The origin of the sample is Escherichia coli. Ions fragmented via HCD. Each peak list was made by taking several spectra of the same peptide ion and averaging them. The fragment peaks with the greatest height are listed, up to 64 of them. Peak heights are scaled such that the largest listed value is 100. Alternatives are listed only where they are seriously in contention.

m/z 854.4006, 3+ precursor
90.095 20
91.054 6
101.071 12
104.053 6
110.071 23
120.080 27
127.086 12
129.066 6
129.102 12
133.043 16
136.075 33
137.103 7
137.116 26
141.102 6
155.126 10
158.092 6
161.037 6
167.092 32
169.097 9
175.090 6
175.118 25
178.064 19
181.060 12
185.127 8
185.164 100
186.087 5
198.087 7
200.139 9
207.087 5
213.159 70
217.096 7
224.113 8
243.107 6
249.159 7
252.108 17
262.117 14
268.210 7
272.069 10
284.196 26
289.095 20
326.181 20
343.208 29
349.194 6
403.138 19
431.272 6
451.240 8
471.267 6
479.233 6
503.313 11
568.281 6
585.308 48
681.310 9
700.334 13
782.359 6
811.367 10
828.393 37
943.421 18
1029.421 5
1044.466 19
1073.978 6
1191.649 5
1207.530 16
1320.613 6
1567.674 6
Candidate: LVAMGGIGHT(cam)SC(cam)LYTDQDNQPAR (prob. 99%)
Mods: carbamidomethylation on T10 and carbamidomethylation on C12; Protein: Bifunctional aldehyde-alcohol dehydrogenase AdhE (adhE, P0A9Q7)
Peak labels:
175.118: y1
343.208: y3
471.267: y4
585.308: y5
700.334: y6
828.393: y7
943.421: y8
1044.466: y9
1207.530: y10
1320.613: y11
1567.674: y13
1073.978: y19 2+
213.159: b2
284.196: b3
158.092: y1-NH3
326.181: y3-NH3
568.281: y5-NH3
811.367: y7-NH3
185.164: a2
141.102: int. PA-CO
169.097: int. PA
243.107: int. NQ
101.071: imm Q
104.053: imm M
110.071: imm H
133.043: imm C(cam)
136.075: imm Y